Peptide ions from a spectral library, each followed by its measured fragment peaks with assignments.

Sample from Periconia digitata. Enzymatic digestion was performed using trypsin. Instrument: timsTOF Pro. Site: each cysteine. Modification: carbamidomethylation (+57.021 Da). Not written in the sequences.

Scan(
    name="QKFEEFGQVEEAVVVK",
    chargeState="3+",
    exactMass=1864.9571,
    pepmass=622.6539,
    moz=np.array([345.245, 488.718, 491.780, 515.351, 528.252, 535.213, 539.251, 572.287, 601.242, 614.755, 635.305, 644.393, 645.291, 662.308, 676.301, 738.315, 755.427, 773.435, 793.347, 809.370, 830.380, 838.413, 847.386, 849.384, 866.402, 867.424, 872.504, 883.425, 903.460, 978.430, 994.454, 1040.544, 1093.530, 1183.503, 1244.479, 1255.627, 1422.630, 1830.838, 1866.716, 2326.026]),
    abundance=np.array([9, 5, 7, 11, 8, 6, 5, 7, 5, 9, 9, 20, 13, 17, 5, 7, 8, 100, 5, 14, 7, 5, 4, 11, 10, 6, 58, 8, 6, 8, 43, 5, 17, 9, 20, 10, 6, 9, 16, 5]),
    annotation=["y3", "b8-H2O²⁺", "y9-H2O²⁺", "y5", "", "", "", "", "", "", "", "y6", "b5-NH3", "b5", "b11²⁺", "", "y7-H2O", "y7", "", "b6", "", "", "", "b7-NH3", "b7", "", "y8", "", "", "", "b8", "y10-NH3", "b9", "", "", "", "b12", "", "", ""]
)
Confidence in the match: very strong

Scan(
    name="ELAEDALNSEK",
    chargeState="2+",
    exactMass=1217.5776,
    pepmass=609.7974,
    moz=np.array([244.087, 428.214, 451.723, 462.706, 477.226, 479.720, 485.256, 497.230, 540.225, 545.265, 556.803, 575.308, 587.295, 590.311, 604.328, 612.264, 655.337, 661.349, 705.382, 757.360, 758.380, 774.364, 776.375, 792.406, 813.919, 887.401, 889.396, 902.447, 903.441, 905.413, 920.466, 958.439, 976.451, 1009.493, 1015.501, 1080.530, 1089.525, 1171.618, 1184.542, 1218.571]),
    abundance=np.array([5, 8, 6, 6, 34, 7, 7, 5, 10, 5, 12, 6, 6, 31, 14, 6, 5, 27, 17, 5, 10, 12, 60, 78, 6, 20, 6, 10, 18, 80, 66, 10, 100, 10, 5, 8, 8, 6, 9, 27]),
    annotation=["", "", "", "", "y4", "y9-H2O²⁺", "", "", "b5-H2O", "y10²⁺", "", "", "", "y5", "", "", "", "y6", "", "", "", "", "y7", "", "", "y8-H2O", "", "", "", "y8", "", "y9-H2O", "y9", "", "", "", "y10", "", "", "precursor"]
)
Confidence in the match: very strong

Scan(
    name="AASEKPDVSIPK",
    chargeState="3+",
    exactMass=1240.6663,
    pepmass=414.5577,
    moz=np.array([244.163, 381.172, 397.150, 399.187, 442.764, 444.279, 484.272, 494.259, 512.266, 513.262, 527.273, 544.323, 551.303, 557.253, 586.823, 602.314, 610.293, 629.361, 640.364, 656.318, 657.384, 699.322, 727.363, 728.430, 742.404, 743.352, 755.424, 759.416, 769.399, 797.381, 814.387, 829.431, 838.414, 856.433, 883.530, 928.473, 1099.598, 1109.552, 1152.614, 1170.620]),
    abundance=np.array([5, 13, 5, 13, 7, 10, 8, 17, 9, 12, 5, 10, 7, 9, 6, 8, 4, 9, 18, 13, 15, 15, 7, 14, 5, 11, 100, 6, 5, 7, 13, 6, 6, 18, 20, 6, 46, 7, 12, 35]),
    annotation=["y2", "", "", "internal-PDVS", "", "y4", "", "", "internal-PDVSI", "", "", "", "", "", "", "", "", "", "y6-H2O", "", "", "b7", "", "", "", "", "y7", "", "", "", "", "", "", "", "y8", "", "y10", "", "y11-H2O", "y11"]
)
Confidence in the match: very strong